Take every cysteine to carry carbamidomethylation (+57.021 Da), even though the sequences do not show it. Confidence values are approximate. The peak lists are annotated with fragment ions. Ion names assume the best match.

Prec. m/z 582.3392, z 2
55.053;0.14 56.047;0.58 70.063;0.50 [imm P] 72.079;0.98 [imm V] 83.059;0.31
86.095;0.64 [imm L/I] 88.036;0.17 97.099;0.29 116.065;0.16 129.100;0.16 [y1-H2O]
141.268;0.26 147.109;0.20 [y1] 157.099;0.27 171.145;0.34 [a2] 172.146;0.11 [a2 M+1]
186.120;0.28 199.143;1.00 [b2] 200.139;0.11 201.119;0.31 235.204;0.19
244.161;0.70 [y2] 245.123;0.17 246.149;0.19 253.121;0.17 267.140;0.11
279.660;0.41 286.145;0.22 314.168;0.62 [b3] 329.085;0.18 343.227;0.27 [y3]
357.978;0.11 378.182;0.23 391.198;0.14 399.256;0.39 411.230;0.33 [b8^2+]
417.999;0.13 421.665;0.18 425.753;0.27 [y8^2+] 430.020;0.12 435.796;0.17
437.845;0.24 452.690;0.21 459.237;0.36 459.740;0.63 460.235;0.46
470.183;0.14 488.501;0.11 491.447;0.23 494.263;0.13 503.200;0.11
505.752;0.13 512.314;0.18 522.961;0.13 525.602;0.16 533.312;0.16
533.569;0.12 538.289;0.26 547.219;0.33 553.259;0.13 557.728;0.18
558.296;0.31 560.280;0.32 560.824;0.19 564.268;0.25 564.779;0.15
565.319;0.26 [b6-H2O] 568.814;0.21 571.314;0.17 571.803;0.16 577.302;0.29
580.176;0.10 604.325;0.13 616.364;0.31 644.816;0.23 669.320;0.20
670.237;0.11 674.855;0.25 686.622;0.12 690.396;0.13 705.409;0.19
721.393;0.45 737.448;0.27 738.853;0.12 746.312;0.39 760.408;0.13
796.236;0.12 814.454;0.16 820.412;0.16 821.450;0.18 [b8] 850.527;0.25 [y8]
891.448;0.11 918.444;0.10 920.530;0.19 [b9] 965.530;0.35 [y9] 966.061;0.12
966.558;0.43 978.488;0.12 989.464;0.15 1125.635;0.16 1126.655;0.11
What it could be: {"VVDLGVTHVPK": 0.60}
Observed mass: 1162.664 Da

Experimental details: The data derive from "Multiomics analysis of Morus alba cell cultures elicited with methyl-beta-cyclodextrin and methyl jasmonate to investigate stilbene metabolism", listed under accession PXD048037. The material is from Morus alba. Conditions of this sample: material: suspension culture cells; extract: total protein, phenol extraction, tryptic digest. The enzyme used for digestion was trypsin. Measured on 6550 iFunnel Q-TOF LC/MS (CID).